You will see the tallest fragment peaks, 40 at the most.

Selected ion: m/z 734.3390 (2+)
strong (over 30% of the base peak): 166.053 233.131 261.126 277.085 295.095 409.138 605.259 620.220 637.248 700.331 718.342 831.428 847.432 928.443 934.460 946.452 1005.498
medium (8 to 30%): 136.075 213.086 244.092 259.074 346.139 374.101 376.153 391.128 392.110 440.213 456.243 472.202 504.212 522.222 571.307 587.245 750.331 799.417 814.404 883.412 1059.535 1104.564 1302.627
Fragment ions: 166.053 y1 | 233.131 a2 | 244.092 int. DQ | 261.126 b2 | 277.085 y2-H2O | 295.095 y2 | 376.153 b3 | 391.128 y3-H2O | 392.110 y3-NH3 | 409.138 y3 | 440.213 b4-CH4SO | 456.243 int. LDLN | 472.202 int. DLNE | 504.212 b4 | 522.222 y4 | 587.245 b5-H2O | 605.259 b5 | 620.220 y5-NH3 | 637.248 y5 | 700.331 b6-H2O | 718.342 b6 | 750.331 y6 | 799.417 y7-CH4SO | 814.404 b7-NH3 | 831.428 b7 | 928.443 b8-H2O | 946.452 b8 | 1059.535 b9 | 1302.627 b11
Best match: M(ox)LDQTLLDLNEM(ox) - high, 99%
Modifications: oxidation on M1 and oxidation on M12; Elemental formula: C60H102N14O24S2; Backbone bonds with an ion: 10 of 11; Precursor neutral mass: 1466.663 Da

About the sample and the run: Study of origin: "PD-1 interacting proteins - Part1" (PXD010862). The specimen is from Mus musculus. Conditions of this sample: material: CD4+ effector T cells; extract: Strep-Tactin affinity purification of PD-1 complexes. Protein cleavage by trypsin. Spectra from Orbitrap Fusion Lumos. The peak lists were processed by MaxQuant, which moves fragments of known charge to their 1+ m/z.